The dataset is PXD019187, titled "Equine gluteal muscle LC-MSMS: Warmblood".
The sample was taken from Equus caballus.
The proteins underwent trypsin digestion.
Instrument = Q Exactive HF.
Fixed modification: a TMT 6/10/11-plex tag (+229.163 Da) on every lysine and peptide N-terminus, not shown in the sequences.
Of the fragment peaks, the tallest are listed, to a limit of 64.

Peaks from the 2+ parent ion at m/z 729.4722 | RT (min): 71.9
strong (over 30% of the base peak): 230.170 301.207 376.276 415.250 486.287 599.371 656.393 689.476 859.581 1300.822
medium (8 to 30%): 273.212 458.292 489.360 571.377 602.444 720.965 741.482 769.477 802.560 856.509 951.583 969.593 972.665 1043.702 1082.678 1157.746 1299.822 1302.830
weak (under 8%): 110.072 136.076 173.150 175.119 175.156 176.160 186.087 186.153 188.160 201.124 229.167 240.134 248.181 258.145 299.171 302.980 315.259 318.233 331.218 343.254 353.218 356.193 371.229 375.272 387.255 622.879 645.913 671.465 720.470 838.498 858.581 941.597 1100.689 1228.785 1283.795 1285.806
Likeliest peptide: ANAIGISLIK
Posterior probability: 0.99
Elemental formula: C61[13C]8H122N14[15N]2O17; Cleavages seen: 9 of 9; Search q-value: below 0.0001; Protein: Glycerol-3-phosphate dehydrogenase [NAD(+)] (GPD1, A0A3Q2HV72); Taxon: Equus caballus; Residues the ladder does not order: none
Marked peaks: 230.170 is cleaved tag | 486.287 is b3 | 376.276 is y1 | 859.581 is y6 | 689.476 is y4 | 599.371 is b4 | 656.393 is b5 | 415.250 is b2 | 301.207 is b1 | 458.292 is a3 | 489.360 is y2 | 856.509 is b7 | 769.477 is b6 | 972.665 is y7 | 273.212 is a1 | 969.593 is b8 | 1082.678 is b9 | 571.377 is a4 | 602.444 is y3 | 720.965 is precursor-NH3++ | 1157.746 is y9 | 1043.702 is y8 | 741.482 is a6 | 951.583 is b8-H2O | 802.560 is y5 | 387.255 is a2 | 720.470 is precursor-H2O++ | 838.498 is b7-H2O | 371.229 is int IGIS | 258.145 is int GIS | 186.087 is int NA | 941.597 is a8 | 356.193 is int NAIG | 240.134 is int GIS-H2O | 201.124 is int IS | 671.465 is y4-H2O | 299.171 is int NAI